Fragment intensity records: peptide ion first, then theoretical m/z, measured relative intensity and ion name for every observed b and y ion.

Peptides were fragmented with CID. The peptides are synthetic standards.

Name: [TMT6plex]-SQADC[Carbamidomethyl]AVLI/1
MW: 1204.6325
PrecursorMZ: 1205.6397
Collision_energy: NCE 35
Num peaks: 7
445.261 2 b2
516.298 3 b3
631.325 32 b4
791.356 13 b5
862.393 40 b6
961.461 100 b7
1074.545 86 b8

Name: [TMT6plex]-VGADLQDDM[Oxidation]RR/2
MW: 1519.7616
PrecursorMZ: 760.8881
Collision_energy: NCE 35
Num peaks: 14
329.239 5 b1
457.297 5 b3
478.255 19 y3
568.262 5 y9++
572.324 100 b4
593.282 29 y4
673.832 10 b10++
685.408 5 b5
708.309 5 y5
813.467 5 b6
928.494 71 b7
949.452 24 y7
1043.521 38 b8
1346.657 19 b10

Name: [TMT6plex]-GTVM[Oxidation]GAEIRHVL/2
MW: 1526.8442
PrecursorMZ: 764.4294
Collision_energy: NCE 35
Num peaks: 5
580.818 20 b9++
637.414 100 y5
649.348 20 b10++
698.882 60 b11++
891.444 60 b7

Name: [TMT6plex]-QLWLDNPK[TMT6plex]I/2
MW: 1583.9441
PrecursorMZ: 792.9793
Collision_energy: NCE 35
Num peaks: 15
358.229 23 b1
471.313 21 b2
489.360 6 y2
586.413 43 y3
614.369 4 y8++
657.392 25 b3
700.456 100 y4
727.432 75 b8++
770.476 43 b4
815.482 21 y5
885.503 94 b5
928.567 19 y6
999.546 23 b6
1114.646 26 y7
1227.730 21 y8

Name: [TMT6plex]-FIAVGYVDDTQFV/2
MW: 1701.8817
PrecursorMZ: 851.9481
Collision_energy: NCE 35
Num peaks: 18
265.155 15 y2
377.239 15 b1
490.323 54 b2
561.360 54 b3
609.288 15 y5
660.428 69 b4
717.450 100 b5
724.315 31 y6
823.383 54 y7
880.513 77 b6
979.581 92 b7
1043.468 38 y9
1094.608 15 b8
1142.536 23 y10
1209.635 15 b9
1213.573 23 y11
1310.683 15 b10
1438.742 46 b11

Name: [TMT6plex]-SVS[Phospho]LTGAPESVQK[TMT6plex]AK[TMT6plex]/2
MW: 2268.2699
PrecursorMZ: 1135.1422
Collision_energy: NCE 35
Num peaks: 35
317.202 1 b1
376.276 10 y1
416.271 10 b2
447.313 10 y2
583.269 1 b3
672.916 4 y8++
696.353 2 b4
708.435 2 y9++
736.945 6 y10++
787.469 5 y11++
797.401 5 b5
804.571 13 y3
844.011 6 y12++
854.422 7 b6
911.989 4 b13++
925.459 31 b7
927.511 10 y13++
932.629 21 y4
947.508 47 b14++
977.045 5 y14++
1022.512 5 b8
1031.698 13 y5
1118.730 38 y6
1151.555 5 b9
1247.772 2 y7
1337.655 1 b11
1344.825 100 y8
1415.862 18 y9
1465.714 3 b12
1472.884 32 y10
1573.931 17 y11
1687.015 15 y12
1822.972 6 b13
1854.014 2 y13
1894.009 5 b14

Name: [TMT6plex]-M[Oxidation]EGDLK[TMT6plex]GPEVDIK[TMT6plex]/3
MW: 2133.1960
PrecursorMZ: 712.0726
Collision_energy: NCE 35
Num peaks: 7
489.360 57 y2
678.297 29 b4
703.455 14 y4
728.961 100 y9++
791.381 57 b5
814.985 29 y11++
823.429 57 b11++

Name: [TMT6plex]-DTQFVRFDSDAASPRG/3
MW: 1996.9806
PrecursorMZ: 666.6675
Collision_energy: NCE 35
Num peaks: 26
329.193 2 y3
345.197 6 b1
416.225 3 y4
446.245 1 b2
487.262 4 y5
488.774 10 b6++
558.299 52 y6
562.309 2 b7++
574.303 9 b3
589.781 4 y11++
619.822 33 b8++
639.315 4 y12++
673.326 2 y7
712.849 3 y13++
721.372 100 b4
756.370 6 b11++
760.358 24 y8
776.879 2 y14++
791.889 15 b12++
820.440 8 b5
827.403 25 y15++
835.405 10 b13++
875.385 7 y9
883.931 2 b14++
1022.454 6 y10
1178.555 2 y11

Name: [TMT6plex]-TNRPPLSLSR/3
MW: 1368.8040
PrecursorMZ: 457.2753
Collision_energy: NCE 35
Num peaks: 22
131.579 2 y2++
175.119 15 y1
188.121 2 y3++
262.151 5 y2
301.185 100 b3++
331.218 11 b1
336.706 12 y6++
349.711 6 b4++
375.235 11 y3
385.232 73 y7++
445.261 28 b2
462.267 39 y4
463.283 15 y8++
498.295 30 b7++
520.304 10 y9++
554.837 48 b8++
575.351 17 y5
598.353 96 b9++
601.362 17 b3
672.404 33 y6
769.457 65 y7
995.584 1 b7

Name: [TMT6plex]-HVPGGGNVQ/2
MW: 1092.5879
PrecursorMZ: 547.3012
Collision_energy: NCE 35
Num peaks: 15
246.145 3 y2
367.229 7 b1
417.209 2 y4
424.732 56 b7++
466.298 56 b2
474.231 100 y5
531.252 10 y6
563.350 1 b3
620.372 2 b4
628.305 42 y7
677.393 2 b5
727.373 3 y8
734.415 3 b6
848.458 9 b7
947.526 18 b8

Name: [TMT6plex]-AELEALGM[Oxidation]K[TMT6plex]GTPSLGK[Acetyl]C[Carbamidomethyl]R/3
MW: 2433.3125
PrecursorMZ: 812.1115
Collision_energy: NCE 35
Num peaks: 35
301.207 13 b1
335.150 3 y2
430.250 27 b2
505.255 3 y3
543.334 14 b3
562.277 18 y4
672.377 52 b4
675.361 12 y5
687.890 29 y10++
709.410 21 b9++
737.921 23 b10++
743.414 38 b5
761.408 21 y11++
762.393 22 y6
788.444 50 b11++
789.918 7 y12++
836.971 4 b12++
846.460 12 y13++
856.498 31 b6
859.445 100 y7
880.487 10 b13++
881.979 48 y14++
913.519 17 b7
937.029 11 b14++
946.500 17 y15++
960.493 15 y8
965.540 10 b15++
1003.042 18 y16++
1017.515 35 y9
1050.592 14 b16++
1060.555 6 b8
1067.563 19 y17++
1130.608 22 b17++
1374.772 3 y10
1575.882 1 b11